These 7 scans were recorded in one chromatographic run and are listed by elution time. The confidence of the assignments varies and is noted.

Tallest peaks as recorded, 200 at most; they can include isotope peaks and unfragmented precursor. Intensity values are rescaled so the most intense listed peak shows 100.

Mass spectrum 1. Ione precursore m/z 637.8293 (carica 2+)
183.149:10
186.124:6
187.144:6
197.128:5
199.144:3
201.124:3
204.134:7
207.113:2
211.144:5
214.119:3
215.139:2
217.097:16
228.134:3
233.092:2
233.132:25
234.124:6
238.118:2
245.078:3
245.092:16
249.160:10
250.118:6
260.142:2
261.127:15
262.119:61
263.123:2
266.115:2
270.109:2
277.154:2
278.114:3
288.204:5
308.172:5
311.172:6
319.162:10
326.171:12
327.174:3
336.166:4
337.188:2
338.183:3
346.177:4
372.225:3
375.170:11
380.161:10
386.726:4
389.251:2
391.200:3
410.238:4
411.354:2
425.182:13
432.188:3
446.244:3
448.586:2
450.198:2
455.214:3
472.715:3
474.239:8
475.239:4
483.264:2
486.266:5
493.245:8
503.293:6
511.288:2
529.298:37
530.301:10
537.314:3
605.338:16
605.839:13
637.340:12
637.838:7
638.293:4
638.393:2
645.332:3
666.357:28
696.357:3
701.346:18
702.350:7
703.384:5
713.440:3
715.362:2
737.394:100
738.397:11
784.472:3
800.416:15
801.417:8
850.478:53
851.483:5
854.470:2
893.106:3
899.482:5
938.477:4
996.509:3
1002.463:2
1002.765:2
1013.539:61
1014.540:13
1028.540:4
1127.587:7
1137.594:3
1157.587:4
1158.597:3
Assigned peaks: {"288.20": "y2 +IR", "389.25": "y3 +T", "503.29": "y4 +N", "666.36": "y5 +Y", "737.39": "y6 +A", "850.48": "y7 +I", "1013.54": "y8 +Y", "1127.59": "y9 +N", "262.12": "b2 +FN", "425.18": "b3 +Y", "372.23": "y3-NH3", "486.27": "y4-NH3", "996.51": "y8-NH3", "245.09": "b2-NH3", "234.12": "a2", "187.14": "internal TI-CO", "197.13": "internal TI-H2O", "215.14": "internal TI", "249.16": "internal YI-CO", "250.12": "internal NY-CO", "277.15": "internal YI", "278.11": "internal NY", "391.20": "internal NYI", "450.20": "internal AYNT", "263.12": "b2 iso1", "738.40": "y6 iso1", "851.48": "y7 iso1", "1014.54": "y8 iso1"}
Hits:
* FNYIAYNTIR (0.99)
Formula: C60H87N15O16
Taxon: Chlorobaculum tepidum
Likely interfering peptide: M(+15.99)LNVVGDPIDGK (2+, m/z 637.33): y2 204.13, b2 261.13, y3 319.16, b3 375.17, b4 474.24, y5 529.30, y7 701.35, y8 800.42, y9 899.48

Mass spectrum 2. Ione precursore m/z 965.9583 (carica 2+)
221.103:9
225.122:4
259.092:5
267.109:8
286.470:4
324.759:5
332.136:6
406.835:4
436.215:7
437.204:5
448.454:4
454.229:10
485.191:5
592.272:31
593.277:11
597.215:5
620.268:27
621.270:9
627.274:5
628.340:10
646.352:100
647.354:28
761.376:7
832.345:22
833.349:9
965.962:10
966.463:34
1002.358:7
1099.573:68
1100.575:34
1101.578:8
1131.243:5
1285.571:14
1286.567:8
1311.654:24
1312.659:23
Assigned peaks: {"436.22": "y4", "646.35": "y6 +PI", "761.38": "y7 +D", "1099.57": "y10 +PQL", "1311.65": "y12 +PD", "225.12": "b2 +(-17.03)-QL", "620.27": "b5 +EEH", "832.35": "b7 +PD", "1285.57": "b11", "628.34": "y6-H2O", "592.27": "a5", "965.96": "prec(2+)", "259.09": "internal EE", "267.11": "internal EH", "454.23": "internal DPQL", "593.28": "a5 iso1", "621.27": "b5 iso1", "647.35": "y6 iso1", "833.35": "b7 iso1", "1100.58": "y10 iso1", "1101.58": "y10 iso2", "1286.57": "b11 iso1", "1312.66": "y12 iso1"}
Hits:
* (-17.03)-QLEEHPDPQLDPISSSR (0.90)
Formula: C82H127N23O31
Taxon: Chlorobaculum tepidum

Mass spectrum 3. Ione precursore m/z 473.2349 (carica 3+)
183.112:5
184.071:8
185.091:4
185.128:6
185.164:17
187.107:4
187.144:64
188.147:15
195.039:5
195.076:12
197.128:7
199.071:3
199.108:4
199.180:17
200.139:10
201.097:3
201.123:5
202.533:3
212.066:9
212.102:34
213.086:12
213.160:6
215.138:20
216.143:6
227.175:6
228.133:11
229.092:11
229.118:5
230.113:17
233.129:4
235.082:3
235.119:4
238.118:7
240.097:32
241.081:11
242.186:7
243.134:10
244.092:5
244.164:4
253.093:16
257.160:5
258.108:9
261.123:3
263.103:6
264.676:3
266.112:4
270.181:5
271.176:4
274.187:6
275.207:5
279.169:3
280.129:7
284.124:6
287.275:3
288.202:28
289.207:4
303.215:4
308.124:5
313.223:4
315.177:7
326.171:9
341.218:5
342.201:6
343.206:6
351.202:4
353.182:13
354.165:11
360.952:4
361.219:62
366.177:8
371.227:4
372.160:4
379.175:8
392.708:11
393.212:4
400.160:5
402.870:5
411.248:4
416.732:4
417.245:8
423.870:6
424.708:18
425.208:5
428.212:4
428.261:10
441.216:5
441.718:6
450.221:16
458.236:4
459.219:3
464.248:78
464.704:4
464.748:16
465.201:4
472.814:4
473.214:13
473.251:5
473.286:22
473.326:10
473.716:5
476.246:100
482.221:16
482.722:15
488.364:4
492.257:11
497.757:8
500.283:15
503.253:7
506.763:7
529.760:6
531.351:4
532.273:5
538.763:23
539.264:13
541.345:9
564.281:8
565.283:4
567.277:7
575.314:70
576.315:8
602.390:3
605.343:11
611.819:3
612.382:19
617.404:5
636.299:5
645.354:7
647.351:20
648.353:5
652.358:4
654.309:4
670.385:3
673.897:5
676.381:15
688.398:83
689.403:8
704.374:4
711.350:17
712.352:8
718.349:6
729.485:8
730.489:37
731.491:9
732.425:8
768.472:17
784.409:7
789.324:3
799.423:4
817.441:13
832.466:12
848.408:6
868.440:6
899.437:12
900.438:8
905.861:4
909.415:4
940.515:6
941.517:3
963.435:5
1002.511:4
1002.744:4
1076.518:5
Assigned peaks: {"288.20": "y2 +IR", "417.25": "y3 +E", "564.28": "y4 +M(+15.99)", "711.35": "y5 +F", "848.41": "y6 +H", "424.71": "y6(2+)", "963.44": "y7 +D", "482.22": "y7(2+)", "1076.52": "y8 +I", "538.76": "y8(2+)", "229.09": "b2 +NN", "271.18": "y2-NH3", "500.28": "y4-CH4SO", "647.35": "y5-CH4SO", "784.41": "y6-CH4SO", "392.71": "y6-CH4SO(2+)", "899.44": "y7-CH4SO", "450.22": "y7-CH4SO(2+)", "506.76": "y8-CH4SO(2+)", "529.76": "y8-H2O(2+)", "212.07": "b2-NH3", "201.10": "a2", "289.21": "y2 iso1", "393.21": "y6-CH4SO(2+) iso1", "425.21": "y6(2+) iso1", "482.72": "y7(2+) iso1", "539.26": "y8(2+) iso1", "565.28": "y4 iso1", "648.35": "y5-CH4SO iso1", "712.35": "y5 iso1", "900.44": "y7-CH4SO iso1"}
Hits:
* NNIIDHFM(+15.99)EIR (0.90)
Formula: C61H96N18O19S
Taxon: Chlorobaculum tepidum

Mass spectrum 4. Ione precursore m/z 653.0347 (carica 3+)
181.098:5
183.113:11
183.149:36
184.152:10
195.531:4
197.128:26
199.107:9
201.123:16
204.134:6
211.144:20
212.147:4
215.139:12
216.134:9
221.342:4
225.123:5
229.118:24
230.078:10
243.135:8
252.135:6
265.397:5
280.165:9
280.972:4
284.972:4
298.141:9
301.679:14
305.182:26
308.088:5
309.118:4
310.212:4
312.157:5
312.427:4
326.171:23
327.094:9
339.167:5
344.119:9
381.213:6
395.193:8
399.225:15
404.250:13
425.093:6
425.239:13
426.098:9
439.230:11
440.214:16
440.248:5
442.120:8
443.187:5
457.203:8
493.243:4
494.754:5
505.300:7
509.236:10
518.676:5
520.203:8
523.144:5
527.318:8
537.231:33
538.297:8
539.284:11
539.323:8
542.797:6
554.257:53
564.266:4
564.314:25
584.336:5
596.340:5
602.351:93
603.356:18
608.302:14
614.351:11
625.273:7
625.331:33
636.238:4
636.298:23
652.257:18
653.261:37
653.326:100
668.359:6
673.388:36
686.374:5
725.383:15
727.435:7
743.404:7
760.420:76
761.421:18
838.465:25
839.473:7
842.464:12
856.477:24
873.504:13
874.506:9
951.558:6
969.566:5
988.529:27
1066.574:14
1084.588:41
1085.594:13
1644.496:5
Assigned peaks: {"204.13": "y2 +GK", "305.18": "y3 +T", "404.25": "y4 +V", "505.30": "y5 +T", "602.35": "y6 +P", "301.68": "y6(2+)", "673.39": "y7 +A", "760.42": "y8 +S", "873.50": "y9 +L", "988.53": "y10 +D", "243.14": "b2 +EL", "686.37": "b6", "856.48": "b8 +GL", "969.57": "b9 +L", "1084.59": "b10 +D", "542.80": "b10(2+)", "584.34": "y6-H2O", "225.12": "b2-H2O", "312.16": "b3-H2O", "440.25": "b4-H2O", "539.32": "b5-H2O", "668.36": "b6-H2O", "725.38": "b7-H2O", "838.47": "b8-H2O", "951.56": "b9-H2O", "1066.57": "b10-H2O", "215.14": "a2", "181.10": "internal PT-H2O", "183.11": "internal LS-H2O", "199.11": "internal PT", "201.12": "internal LS", "216.13": "internal SK", "229.12": "internal VE", "399.23": "internal VEGL", "603.36": "y6 iso1", "761.42": "y8 iso1", "839.47": "b8-H2O iso1", "874.51": "y9 iso1", "1085.59": "b10 iso1"}
Hits:
* ELSKVEGLLDLSAPTVTGK (0.99)
Formula: C86H149N21O30
Taxon: Chlorobaculum tepidum

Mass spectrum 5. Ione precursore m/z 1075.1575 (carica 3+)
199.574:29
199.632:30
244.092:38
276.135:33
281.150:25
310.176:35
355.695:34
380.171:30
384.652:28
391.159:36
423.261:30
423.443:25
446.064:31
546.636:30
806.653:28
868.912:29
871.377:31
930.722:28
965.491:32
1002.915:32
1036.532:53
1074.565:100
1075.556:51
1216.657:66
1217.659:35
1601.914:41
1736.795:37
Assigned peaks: {"310.18": "y2 +YK", "423.26": "y3 +L", "965.49": "y8", "1036.53": "y9 +A", "1736.80": "y16", "868.91": "y16(2+)", "391.16": "internal NEF"}
Hits:
* AINEFETYLDQYPSDDSAQAANDLELYK (0.60)
* something else (0.40)

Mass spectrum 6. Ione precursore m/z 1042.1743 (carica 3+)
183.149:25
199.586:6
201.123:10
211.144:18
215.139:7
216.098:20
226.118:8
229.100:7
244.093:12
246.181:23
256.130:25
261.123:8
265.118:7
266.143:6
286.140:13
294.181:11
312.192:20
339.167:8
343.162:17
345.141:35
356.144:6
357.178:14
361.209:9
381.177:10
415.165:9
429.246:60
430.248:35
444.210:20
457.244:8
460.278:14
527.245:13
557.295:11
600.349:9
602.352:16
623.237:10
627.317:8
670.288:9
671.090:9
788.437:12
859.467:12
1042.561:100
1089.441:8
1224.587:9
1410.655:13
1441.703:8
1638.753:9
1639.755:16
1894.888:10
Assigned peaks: {"246.18": "y2 +VK", "361.21": "y3 +D", "460.28": "y4 +V", "602.35": "y6 +AA", "788.44": "y7 +W", "859.47": "y8 +A", "1224.59": "y11 +YSD", "1410.66": "y13 +GE", "1638.75": "y15 +PM", "216.10": "b2 +TN", "345.14": "b3 +E", "444.21": "b4 +V", "557.30": "b5 +I", "256.13": "internal PAS", "286.14": "internal AVD", "294.18": "internal PIT-H2O", "312.19": "internal PIT", "343.16": "internal NEV", "357.18": "internal TPAS", "415.17": "internal PMGE", "1639.76": "y15 iso1"}
Hits:
* TNEVISIYPITPASPMGEYSDAWAAVDVK (0.90)
Formula: C141H214N32O46S
Taxon: Chlorobaculum tepidum

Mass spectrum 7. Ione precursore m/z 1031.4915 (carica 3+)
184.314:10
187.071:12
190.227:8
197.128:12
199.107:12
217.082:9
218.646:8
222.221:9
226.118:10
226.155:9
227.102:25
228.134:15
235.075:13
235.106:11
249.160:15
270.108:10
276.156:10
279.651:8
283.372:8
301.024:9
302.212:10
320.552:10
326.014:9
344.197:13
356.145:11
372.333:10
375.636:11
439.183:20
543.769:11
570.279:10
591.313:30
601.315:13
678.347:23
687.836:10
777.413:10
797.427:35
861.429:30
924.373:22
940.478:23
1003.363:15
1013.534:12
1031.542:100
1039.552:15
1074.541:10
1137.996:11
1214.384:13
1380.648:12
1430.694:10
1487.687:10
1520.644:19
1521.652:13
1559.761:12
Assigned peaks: {"276.16": "y2 +EK", "591.31": "y5 +PAF", "678.35": "y6 +S", "777.41": "y7 +V", "940.48": "y8 +Y", "1039.55": "y9 +V", "235.08": "b2 +SM(+15.99)", "924.37": "b8", "1380.65": "b12", "344.20": "internal PVF"}
Hits:
* SM(+15.99)FEQADVPVFITDTDGALVYVSPAFEK (0.90)
Formula: C141H210N30O46S
Taxon: Chlorobaculum tepidum

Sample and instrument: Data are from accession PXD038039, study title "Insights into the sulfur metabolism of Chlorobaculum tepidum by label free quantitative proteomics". The specimen is from Chlorobaculum tepidum TLS. Conditions of this sample: material: whole cell lysate; time: 40 hours post incubation. Digestion of the proteins employed trypsin. The experiment used HCD for fragmentation.